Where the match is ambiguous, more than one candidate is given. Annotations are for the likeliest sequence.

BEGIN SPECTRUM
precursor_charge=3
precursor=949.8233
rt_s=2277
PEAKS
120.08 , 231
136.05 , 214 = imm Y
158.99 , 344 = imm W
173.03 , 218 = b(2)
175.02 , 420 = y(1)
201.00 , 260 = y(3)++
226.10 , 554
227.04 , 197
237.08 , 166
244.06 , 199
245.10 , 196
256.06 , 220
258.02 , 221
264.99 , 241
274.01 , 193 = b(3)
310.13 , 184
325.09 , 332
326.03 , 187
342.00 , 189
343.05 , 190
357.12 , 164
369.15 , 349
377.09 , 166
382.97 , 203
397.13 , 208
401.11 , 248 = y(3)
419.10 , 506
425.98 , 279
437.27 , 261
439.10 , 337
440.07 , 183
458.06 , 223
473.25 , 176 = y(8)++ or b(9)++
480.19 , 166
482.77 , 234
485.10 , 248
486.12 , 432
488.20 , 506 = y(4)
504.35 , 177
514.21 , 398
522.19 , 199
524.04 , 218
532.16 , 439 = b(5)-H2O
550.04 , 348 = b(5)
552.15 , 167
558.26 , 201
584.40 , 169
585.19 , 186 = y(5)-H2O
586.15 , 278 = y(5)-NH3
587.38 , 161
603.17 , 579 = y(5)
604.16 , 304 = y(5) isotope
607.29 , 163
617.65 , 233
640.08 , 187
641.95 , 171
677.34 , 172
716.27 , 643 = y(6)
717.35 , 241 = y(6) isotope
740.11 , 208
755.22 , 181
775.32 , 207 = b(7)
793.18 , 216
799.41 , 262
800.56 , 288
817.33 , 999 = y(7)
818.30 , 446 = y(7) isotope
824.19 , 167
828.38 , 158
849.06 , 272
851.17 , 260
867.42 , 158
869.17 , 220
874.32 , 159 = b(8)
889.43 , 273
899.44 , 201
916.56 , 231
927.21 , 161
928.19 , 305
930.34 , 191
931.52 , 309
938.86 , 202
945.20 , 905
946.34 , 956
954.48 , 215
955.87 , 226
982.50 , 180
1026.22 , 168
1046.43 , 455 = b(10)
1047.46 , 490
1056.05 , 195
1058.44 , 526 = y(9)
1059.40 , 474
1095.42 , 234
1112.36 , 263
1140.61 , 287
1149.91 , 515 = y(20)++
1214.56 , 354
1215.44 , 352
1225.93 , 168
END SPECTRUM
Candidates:
1) TATYLPQVATEQGWDQLQTIDSLLR 99%
Modifications: none | Theoretical neutral mass: 2846.4450 Da | Mass error: +1.1 ppm | Bonds covered: 13 of 24 | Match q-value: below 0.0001 | Protein match: Uncharacterized protein CG5902 (CG5902, Q9VCF0) | Taxon: Drosophila melanogaster | Order taken from the database: T1-A2, Y4-L5, P6-Q7, A9-T10, E11-Q16, L17-Q18

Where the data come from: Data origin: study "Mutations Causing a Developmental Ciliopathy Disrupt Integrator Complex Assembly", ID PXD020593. The study's record names Drosophila melanogaster and Homo sapiens. The sample: strain: S2. Protein digestion was performed with trypsin. Instrument | Orbitrap Fusion. Expect fragment mass errors of up to 0.5 m/z.